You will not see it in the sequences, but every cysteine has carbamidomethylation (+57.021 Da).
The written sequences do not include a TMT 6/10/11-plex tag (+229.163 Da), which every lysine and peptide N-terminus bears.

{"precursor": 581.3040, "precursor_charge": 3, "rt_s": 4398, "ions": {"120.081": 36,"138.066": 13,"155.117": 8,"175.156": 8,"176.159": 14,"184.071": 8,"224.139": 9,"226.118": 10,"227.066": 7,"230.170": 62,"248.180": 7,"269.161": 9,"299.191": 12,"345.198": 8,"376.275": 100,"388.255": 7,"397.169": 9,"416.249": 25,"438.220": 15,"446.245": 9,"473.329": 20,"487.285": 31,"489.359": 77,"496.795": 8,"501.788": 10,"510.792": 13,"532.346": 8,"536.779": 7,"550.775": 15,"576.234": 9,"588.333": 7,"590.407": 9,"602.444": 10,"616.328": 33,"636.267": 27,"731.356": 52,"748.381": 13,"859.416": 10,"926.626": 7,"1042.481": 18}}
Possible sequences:
- WAEDQNS(ph)LLK [99%]
PTMs: phosphorylation on S7 | Chemical formula: C69[13C]8H123N16[15N]2O25P | Precursor error: +2.8 ppm | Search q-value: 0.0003 | Order taken from the database: N6-S7
Marked peaks: 230.170 (tag ion), 376.275 (y_1+), 388.255 (a_1+), 416.249 (b_1+), 487.285 (b_2+), 489.359 (y_2+), 588.333 (a_3+), 602.444 (y_3+), 616.328 (b_3+), 731.356 (b_4+), 859.416 (b_5+), 1042.481 (b_7-H3PO4+)

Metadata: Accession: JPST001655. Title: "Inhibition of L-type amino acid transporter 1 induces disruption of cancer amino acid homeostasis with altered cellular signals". Taxonomy: Homo sapiens. Tryptic phosphopeptides enriched by Fe(III)-IMAC, TMT 10-plex labeled, mixed, high pH C18 fractionated; nano LC-MS/MS on Q Exactive, MS2-based TMT quantitation. The proteins were cleaved with trypsin. Acquisition instrument: Q Exactive.